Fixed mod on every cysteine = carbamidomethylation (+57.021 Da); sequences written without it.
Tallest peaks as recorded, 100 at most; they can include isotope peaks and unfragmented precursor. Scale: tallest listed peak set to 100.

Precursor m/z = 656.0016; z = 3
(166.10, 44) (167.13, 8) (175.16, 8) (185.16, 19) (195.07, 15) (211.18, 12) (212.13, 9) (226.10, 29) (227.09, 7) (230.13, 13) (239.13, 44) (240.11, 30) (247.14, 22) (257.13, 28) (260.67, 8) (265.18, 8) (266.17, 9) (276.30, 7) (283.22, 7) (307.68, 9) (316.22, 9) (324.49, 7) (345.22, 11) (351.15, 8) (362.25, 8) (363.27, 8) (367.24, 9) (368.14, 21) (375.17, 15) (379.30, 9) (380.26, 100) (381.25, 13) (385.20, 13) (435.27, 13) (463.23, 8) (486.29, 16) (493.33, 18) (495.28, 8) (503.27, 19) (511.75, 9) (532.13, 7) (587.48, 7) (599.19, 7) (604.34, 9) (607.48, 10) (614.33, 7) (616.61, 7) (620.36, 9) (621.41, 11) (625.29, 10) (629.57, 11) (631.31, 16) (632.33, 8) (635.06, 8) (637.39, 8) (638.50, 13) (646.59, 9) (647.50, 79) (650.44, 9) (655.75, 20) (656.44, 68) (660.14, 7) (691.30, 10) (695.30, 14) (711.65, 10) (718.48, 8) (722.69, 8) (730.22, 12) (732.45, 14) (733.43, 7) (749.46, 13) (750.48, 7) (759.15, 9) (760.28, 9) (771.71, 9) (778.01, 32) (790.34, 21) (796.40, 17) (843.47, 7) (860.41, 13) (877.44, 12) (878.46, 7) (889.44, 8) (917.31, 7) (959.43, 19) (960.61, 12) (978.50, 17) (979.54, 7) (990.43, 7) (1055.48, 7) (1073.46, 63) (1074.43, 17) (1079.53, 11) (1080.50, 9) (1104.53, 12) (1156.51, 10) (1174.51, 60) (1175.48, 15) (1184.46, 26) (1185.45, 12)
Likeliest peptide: VM[+15.9949]QQQQQTTQQQLPQK[+8.0142] (99%)
Formula: C74[13C]6H136N24[15N]2O29S; Error: +0.0 ppm; Explained intensity: 26%; Bonds covered: 12 of 15; Species: Homo sapiens; Measured neutral mass: 1964.983 Da; Stretches of unproven order: V1-M2, Q15-K16
Peak assignments: 283.22 -> y2 | 380.26 -> y3 | 493.33 -> y4 | 621.41 -> y5 | 749.46 -> y6 | 877.44 -> y7 | 978.50 -> y8 | 1079.53 -> y9 | 796.40 -> y13^2 | 247.14 -> b2 | 375.17 -> b3 | 503.27 -> b4 | 631.31 -> b5 | 265.18 -> y2-H2O | 266.17 -> y2-NH3 | 362.25 -> y3-H2O | 363.27 -> y3-NH3 | 614.33 -> b5-NH3 | 604.34 -> y10^2 or y5-NH3 | 732.45 -> y12^2 or y6-NH3 | 860.41 -> y14^2 or y7-NH3 | 381.25 -> y3 M+1 | 632.33 -> b5 M+1 | 750.48 -> y6 M+1 | 878.46 -> y7 M+1 | 979.54 -> y8 M+1 | 1080.50 -> y9 M+1

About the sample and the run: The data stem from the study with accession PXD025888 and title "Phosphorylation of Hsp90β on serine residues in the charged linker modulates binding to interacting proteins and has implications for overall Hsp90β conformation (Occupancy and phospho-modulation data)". Sample origin: Homo sapiens. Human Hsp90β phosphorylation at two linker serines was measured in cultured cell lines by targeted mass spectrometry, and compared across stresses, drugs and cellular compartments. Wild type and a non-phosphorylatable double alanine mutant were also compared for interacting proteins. Instrument for these spectra: Orbitrap Fusion. Fragment masses are of low resolution, good to about 0.5 m/z.